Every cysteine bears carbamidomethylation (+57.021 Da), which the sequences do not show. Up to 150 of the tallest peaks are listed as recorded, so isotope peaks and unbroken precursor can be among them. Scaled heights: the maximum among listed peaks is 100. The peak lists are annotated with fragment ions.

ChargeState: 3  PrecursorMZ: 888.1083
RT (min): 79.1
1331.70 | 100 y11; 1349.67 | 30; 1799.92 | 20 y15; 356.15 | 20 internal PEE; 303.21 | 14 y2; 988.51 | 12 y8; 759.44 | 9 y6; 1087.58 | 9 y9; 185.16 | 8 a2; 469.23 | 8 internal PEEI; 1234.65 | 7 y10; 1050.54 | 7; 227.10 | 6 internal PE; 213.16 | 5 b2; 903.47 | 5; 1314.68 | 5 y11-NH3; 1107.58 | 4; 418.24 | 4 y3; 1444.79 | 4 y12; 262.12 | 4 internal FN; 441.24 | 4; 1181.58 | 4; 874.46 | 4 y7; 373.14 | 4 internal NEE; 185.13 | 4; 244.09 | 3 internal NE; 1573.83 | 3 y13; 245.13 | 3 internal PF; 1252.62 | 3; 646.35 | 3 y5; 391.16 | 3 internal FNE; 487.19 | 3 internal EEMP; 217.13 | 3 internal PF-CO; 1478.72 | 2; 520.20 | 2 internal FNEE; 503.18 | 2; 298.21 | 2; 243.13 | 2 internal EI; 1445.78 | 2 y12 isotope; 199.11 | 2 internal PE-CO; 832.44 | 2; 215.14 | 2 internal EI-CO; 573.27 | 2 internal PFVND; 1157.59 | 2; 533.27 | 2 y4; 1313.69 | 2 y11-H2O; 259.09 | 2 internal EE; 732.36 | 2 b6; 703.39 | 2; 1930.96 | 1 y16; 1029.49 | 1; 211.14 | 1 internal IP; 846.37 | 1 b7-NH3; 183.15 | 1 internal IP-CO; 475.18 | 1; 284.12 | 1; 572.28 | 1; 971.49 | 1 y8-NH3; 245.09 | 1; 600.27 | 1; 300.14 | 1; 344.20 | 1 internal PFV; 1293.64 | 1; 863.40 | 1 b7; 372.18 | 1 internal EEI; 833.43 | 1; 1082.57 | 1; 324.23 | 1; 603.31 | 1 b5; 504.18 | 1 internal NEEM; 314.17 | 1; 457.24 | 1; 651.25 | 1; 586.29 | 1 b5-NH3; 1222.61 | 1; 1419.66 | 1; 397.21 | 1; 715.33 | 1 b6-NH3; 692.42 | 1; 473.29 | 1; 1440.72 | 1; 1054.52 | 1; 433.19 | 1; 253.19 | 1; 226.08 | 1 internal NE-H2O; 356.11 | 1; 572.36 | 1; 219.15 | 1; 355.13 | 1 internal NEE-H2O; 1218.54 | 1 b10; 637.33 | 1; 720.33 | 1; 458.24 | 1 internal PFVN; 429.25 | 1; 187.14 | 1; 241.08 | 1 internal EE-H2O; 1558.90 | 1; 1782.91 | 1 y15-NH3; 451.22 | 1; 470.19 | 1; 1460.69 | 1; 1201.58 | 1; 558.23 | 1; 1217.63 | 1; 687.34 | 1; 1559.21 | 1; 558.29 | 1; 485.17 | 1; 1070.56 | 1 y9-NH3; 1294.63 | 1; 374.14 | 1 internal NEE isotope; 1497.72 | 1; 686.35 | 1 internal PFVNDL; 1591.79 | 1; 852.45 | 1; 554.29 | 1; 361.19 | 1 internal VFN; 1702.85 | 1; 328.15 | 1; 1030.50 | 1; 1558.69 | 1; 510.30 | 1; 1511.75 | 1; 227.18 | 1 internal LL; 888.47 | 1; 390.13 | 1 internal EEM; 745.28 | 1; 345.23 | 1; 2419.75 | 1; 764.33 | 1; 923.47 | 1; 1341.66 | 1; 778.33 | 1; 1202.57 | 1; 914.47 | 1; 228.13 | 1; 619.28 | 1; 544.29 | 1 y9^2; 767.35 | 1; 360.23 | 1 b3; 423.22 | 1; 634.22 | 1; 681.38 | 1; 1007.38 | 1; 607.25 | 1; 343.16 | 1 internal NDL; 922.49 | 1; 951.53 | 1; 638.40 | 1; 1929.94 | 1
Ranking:
1) LVFNEEMPEEIPFVNDLLDDKR, probability 99%
Elemental formula: C119H184N28O39S
Theoretical neutral mass: 2661.2996 Da
Precursor error: +1.3 ppm
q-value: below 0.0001
Observed mass: 2661.303 Da
Residues whose order the peaks leave open: L1-V2, N4-E5, P8-E9, K21-R22

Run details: Conditions of this sample: organism: Treponema phagedenis; material: cell pellet. The proteins were cleaved with trypsin. Spectra were acquired on Q Exactive.